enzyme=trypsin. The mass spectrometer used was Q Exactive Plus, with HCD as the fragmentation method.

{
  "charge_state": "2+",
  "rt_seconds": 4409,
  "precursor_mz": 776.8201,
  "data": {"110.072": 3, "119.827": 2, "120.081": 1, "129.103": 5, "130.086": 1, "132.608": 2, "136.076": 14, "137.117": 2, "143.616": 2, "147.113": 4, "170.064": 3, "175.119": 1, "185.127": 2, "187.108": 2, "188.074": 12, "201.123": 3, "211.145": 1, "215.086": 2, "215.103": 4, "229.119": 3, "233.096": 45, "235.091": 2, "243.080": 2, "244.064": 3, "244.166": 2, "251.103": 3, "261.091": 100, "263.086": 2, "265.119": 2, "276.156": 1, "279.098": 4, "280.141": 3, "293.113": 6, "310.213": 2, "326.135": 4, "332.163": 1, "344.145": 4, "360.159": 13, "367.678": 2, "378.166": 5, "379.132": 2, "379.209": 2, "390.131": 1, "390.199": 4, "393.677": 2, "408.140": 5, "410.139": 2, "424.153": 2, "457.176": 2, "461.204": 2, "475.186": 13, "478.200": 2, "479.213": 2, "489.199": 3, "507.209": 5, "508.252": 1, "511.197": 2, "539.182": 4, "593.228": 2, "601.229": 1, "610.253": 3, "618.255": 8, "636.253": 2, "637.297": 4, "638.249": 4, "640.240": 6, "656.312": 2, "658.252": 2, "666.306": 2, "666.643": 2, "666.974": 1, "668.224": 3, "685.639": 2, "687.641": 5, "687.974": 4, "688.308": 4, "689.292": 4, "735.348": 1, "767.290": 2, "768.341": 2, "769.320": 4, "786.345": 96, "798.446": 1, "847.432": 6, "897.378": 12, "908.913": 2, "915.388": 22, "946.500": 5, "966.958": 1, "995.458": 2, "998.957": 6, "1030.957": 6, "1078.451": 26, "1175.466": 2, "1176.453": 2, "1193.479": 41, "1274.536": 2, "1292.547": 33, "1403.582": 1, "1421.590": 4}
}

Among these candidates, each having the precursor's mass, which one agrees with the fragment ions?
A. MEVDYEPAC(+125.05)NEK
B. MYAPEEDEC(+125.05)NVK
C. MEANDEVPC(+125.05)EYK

A, i.e. MEVDYEPAC(+125.05)NEK. Count the b and y ions that match: 17 for A, 2 for B and 4 for C.

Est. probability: 0.99
Peak annotations:
261.091,b2
786.345,y6
233.096,a2
1193.479,y9
1292.547,y10
1078.451,y8
915.388,y7
136.076,imm Y
360.159,b3
475.186,b4
897.378,y7-H2O
618.255,y4
640.240,internal PAC(+125.05)NE
293.113,internal YE
507.209,internal EVDY
408.140,internal DYE
129.103,y1-H2O
378.166,internal VDY
390.199,y3
344.145,internal EVD
215.103,internal VD
769.320,y6-NH3
326.135,internal EVD-H2O
1421.590,y11
279.098,internal DY
689.292,y5
638.249,b5
147.113,y1
610.253,a5
201.123,internal EV-CO
251.103,internal DY-CO
229.119,internal EV
767.290,b6
187.108,internal VD-CO
511.197,internal PAC(+125.05)N
393.677,y6++
1176.453,y9-NH3
768.341,y6-H2O
265.119,internal YE-CO
243.080,b2-H2O
461.204,internal YEPA
457.176,b4-H2O
1175.466,y9-H2O
1274.536,y10-H2O
601.229,y4-NH3
276.156,y2
332.163,a3
390.131,internal DYE-H2O
1403.582,y11-H2O
130.086,y1-NH3